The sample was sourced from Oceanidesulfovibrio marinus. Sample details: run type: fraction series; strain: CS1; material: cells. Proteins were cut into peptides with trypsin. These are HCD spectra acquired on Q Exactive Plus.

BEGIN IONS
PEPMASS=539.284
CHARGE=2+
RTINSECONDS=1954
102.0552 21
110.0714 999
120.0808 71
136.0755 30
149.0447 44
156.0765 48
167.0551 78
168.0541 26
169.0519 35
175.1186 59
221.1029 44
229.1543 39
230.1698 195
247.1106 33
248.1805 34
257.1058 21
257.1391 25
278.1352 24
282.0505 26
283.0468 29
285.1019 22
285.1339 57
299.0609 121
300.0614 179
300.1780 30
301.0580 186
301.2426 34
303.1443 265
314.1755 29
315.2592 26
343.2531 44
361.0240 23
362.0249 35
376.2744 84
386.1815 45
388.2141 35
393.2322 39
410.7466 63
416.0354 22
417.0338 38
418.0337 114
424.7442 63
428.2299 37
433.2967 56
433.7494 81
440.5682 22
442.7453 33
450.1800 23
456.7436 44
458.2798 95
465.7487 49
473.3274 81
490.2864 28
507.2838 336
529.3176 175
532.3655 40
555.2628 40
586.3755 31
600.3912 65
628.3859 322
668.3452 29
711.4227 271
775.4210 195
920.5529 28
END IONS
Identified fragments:
y2 303.1443
y3 450.1800
b1 343.2531
b2 458.2798
b3 529.3176
b4 628.3859
b5 775.4210
b6^2 456.7436
y2-H2O 285.1339
y3-CH4SO 386.1815
b5-CH4SO 711.4227
a1 315.2592
a4 600.3912
prec-CH4SO^2 507.2838
int VM(ox) 247.1106
int M(ox)H-CO 257.1058
int M(ox)H 285.1019
immonium H 110.0714
immonium F 120.0808
whole tag 230.1698
Interpretation: (tmt)-IDAVM(ox)HF, 99%
Matched intensity: 60%; Bonds covered: 6 of 6; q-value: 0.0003; Protein: UDP-glucose 4-epimerase (galE, A0ABX6NNA8); Position in protein: 70-76; Organism: Oceanidesulfovibrio marinus; Precursor neutral mass: 1076.553 Da; Termini: one end was not made by the enzyme; Order not fixed by the main ion series: none